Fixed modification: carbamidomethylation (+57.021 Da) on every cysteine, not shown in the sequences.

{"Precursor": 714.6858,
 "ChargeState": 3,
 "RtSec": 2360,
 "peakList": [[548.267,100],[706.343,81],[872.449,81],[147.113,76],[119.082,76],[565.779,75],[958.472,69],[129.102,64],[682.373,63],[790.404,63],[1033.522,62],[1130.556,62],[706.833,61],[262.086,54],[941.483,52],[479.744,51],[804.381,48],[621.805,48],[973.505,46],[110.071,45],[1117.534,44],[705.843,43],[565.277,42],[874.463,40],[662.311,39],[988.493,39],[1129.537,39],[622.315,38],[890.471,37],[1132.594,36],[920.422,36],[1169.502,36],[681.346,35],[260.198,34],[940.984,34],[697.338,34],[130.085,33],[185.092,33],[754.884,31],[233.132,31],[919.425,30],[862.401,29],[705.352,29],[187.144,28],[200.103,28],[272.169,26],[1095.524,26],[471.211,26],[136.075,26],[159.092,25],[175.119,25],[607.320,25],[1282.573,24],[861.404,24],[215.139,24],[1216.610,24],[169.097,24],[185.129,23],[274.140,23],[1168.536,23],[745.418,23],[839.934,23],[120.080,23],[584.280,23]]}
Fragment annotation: 120.08 -> F immonium | 129.10 -> y1-H2O | 130.09 -> y1-NH3 | 147.11 -> y1 | 262.09 -> b2 | 622.32 -> y12-NH3++ | 681.35 -> y13++ | 754.88 -> y14++ | 790.40 -> y15++ | 839.93 -> y16++ | 890.47 -> y17++ | 940.98 -> y18++ | 941.48 -> y18++ 13C | 1033.52 -> y10 | 1132.59 -> y11
Possible peptides:
  TCTTVAFTQVN[+0.9840]SEDKGALAK [75%]
Observed mass: 2141.036 Da

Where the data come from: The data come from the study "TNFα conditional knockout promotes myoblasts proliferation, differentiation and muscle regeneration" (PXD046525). Taxon: Mus musculus. Nuclear/cytoplasmic protein kit extraction, sonication, acetone precipitation, trypsin digestion, DTT/IAA; nanoLC (EASY-nLC 1200, 25 cm C18, 90 min gradient) on Orbitrap Exploris 480 with FAIMS (-45/-65 V), DDA top-25 HCD. The peptides result from digestion with trypsin. Which instrument and fragmentation? Orbitrap Exploris 480 and HCD.